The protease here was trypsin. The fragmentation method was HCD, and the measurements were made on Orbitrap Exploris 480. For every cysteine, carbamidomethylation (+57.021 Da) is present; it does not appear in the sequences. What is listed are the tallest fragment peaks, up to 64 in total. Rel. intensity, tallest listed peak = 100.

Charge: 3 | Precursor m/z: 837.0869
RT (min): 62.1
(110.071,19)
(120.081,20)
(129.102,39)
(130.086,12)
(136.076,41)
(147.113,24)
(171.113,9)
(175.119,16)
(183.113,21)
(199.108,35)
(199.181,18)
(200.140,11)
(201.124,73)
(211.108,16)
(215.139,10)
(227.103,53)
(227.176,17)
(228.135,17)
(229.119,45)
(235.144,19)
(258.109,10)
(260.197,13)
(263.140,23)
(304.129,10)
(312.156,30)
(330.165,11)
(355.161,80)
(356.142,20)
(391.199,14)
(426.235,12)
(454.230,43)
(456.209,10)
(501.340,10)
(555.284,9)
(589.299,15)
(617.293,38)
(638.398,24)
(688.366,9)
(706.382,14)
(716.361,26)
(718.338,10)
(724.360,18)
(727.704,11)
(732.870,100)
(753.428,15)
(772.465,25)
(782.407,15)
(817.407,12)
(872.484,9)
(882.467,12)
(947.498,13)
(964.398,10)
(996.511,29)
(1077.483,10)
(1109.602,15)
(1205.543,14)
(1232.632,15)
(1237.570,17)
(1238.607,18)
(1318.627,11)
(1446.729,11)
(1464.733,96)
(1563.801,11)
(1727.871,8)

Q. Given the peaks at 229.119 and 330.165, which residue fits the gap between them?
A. Spacing 101.046 -> threonine (T), residue mass 101.048.

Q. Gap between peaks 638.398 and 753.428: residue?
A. Gap 115.030: aspartate (D), residue mass 115.027.

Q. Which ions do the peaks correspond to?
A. 147.113 y1+ +K, 260.197 y2+ +L, 501.340 y4+ +LQ, 638.398 y5+ +H, 753.428 y6+ +D, 882.467 y7+ +E, 996.511 y8+ +N, 1109.602 y9+ +L, 1464.733 y12+ +PEE, 732.870 y12++, 1563.801 y13+ +V, 782.407 y13++, 229.119 b2+ +EV, 330.165 b3+ +T, 129.102 y1-H2O+, 130.086 y1-NH3+, 1446.729 y12-H2O+, 724.360 y12-NH3++, 211.108 b2-H2O+, 312.156 b3-H2O+, 201.124 a2+, 171.113 internal-TP-CO, 199.108 internal-TP, 200.140 internal-QV-CO, 227.103 internal-PE, 228.135 internal-QV, 235.144 internal-VY-CO, 258.109 internal-EQ, 263.140 internal-VY, 355.161 internal-PEQ, 356.142 internal-PEE, 391.199 internal-QVY, 454.230 internal-PEQV, 456.209 internal-TPEQ, 617.293 internal-PEQVY, 716.361 internal-PEQVYV, 110.071 imm(H), 136.076 imm(Y)

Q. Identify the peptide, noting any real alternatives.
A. EVTPEQVYVPEELNEDHLQLK (0.99)

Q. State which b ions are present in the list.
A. b2 and b3.

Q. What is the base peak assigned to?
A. m/z 732.870 is identified as y12++, representing the last 12 residues (PEELNEDHLQLK), charge 2+.

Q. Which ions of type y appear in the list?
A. y1, y2, y4, y5, y6, y7, y8, y9, y12 and y13.

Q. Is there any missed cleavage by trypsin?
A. No, none.